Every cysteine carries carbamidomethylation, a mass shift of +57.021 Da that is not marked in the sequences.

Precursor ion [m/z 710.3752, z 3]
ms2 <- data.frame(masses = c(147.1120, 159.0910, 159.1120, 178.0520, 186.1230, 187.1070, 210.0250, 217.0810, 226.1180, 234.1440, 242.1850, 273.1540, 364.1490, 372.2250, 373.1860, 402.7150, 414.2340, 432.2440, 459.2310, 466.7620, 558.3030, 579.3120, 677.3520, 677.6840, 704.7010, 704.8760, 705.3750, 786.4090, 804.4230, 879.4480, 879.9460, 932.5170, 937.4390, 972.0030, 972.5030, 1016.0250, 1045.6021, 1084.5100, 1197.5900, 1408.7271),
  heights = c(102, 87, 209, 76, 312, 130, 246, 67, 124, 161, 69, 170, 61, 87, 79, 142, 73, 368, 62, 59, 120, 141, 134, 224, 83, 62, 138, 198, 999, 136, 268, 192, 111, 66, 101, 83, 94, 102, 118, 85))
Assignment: VSGKWYSEFLKPQFPTSK - very high
Molecular formula: C102H149N23O27
Error: +2.1 ppm
Cleavages seen: 13 of 17
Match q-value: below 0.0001
Measured neutral mass: 2128.104 Da
Identified fragments:
y1+ 147.1120
y2+ 234.1440
y4+ 432.2440
y5+ 579.3120
y7+ 804.4230
y7++ 402.7150
y8+ 932.5170
y8++ 466.7620
y9+ 1045.6021
y12++ 704.8760
y13++ 786.4090
y14++ 879.4480
y16++ 972.0030
y17+++ 677.3520
b2+ 187.1070
b4+ 372.2250
b5+ 558.3030
b8+ 937.4390
b9+ 1084.5100
b10+ 1197.5900
y4-H2O+ 414.2340
b3-H2O+ 226.1180
a2+ 159.1120
p-NH3+++ 704.7010
GK internal 186.1230
SE internal 217.0810
LK internal 242.1850
SGK internal 273.1540
SEF internal 364.1490
PQF internal 373.1860
SGKW internal 459.2310
Imm-W 159.0910
y17+++ isotope 677.6840
y14++ isotope 879.9460
y16++ isotope 972.5030

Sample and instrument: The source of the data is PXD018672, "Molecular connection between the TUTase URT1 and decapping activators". Sampled organism(s): Arabidopsis thaliana. Cleavage enzyme: trypsin.